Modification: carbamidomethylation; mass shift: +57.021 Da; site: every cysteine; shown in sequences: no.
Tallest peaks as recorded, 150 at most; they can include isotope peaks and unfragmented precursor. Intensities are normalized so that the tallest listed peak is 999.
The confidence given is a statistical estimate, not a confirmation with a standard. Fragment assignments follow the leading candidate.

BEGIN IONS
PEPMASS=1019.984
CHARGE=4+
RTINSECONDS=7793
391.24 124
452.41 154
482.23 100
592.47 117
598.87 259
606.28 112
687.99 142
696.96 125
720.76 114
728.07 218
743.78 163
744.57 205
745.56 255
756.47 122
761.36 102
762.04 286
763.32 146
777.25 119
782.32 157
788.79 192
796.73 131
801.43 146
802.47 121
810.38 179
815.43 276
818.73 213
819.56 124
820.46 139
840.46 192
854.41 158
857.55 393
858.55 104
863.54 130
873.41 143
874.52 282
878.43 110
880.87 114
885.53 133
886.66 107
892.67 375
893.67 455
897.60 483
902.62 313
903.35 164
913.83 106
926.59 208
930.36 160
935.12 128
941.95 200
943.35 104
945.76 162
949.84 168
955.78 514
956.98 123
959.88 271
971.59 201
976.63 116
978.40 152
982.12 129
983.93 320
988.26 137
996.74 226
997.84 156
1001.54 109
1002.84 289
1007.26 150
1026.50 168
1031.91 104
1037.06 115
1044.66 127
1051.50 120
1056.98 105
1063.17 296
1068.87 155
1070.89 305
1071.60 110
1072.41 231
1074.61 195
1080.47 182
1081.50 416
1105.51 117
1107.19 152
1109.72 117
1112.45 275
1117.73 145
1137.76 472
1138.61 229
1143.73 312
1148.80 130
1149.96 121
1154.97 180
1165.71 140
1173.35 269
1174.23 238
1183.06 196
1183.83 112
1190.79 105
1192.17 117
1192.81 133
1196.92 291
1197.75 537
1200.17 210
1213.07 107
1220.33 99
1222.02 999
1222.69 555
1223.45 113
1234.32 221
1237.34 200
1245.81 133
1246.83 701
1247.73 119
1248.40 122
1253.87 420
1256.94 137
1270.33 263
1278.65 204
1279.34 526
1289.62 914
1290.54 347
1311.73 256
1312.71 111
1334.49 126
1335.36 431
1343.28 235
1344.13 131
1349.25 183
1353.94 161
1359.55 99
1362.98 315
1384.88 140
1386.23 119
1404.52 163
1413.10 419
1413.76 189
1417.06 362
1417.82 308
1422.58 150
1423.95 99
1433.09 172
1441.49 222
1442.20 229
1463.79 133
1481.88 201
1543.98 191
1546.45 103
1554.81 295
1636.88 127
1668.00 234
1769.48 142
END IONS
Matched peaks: 744.57 (y6); 857.55 (y7); 1196.92 (y10); 1253.87 (y11); 1137.76 (y20²⁺); 1173.35 (y21²⁺); 1222.02 (y22²⁺); 1343.28 (y24²⁺); 1417.06 (y25²⁺); 763.32 (b6); 892.67 (b7); 1117.73 (b9); 1245.81 (b10); 696.96 (b11²⁺); 818.73 (b13²⁺); 902.62 (b15²⁺); 1190.79 (b20²⁺); 1311.73 (b22²⁺); 1413.10 (b24²⁺); 1441.49 (b25²⁺); 1289.62 (b33³⁺); 874.52 (b7-H2O); 971.59 (b8-H2O); 858.55 (y7 M+1)
Peptide call: EEHGYFEPQQFENPANPEVHELTTGPELLQQFEGK(+8)
ID confidence: 0.99
Molecular formula: C176[13C]6H262N44[15N]2O61 | Explained intensity: 24% | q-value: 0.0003 | Protein: Cysteine synthase (cysK, P63870) | Protein positions: 136-170 | Organism: Staphylococcus aureus | Residues whose order the peaks leave open: E1-F6, P8-Q9, E12-N13, N16-H20, E21-L22, P26-L28, Q30-E33, G34-K35

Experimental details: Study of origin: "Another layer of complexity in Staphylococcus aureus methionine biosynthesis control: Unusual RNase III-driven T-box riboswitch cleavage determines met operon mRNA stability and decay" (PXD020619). This one is from Staphylococcus aureus subsp. aureus str. Newman. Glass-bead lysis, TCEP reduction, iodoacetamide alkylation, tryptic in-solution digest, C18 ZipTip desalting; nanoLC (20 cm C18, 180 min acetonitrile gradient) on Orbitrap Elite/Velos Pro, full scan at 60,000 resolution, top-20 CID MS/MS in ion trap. Digestion: trypsin. Tandem mass spectra were obtained by CID. Fragment m/z values are accurate only to about 0.5.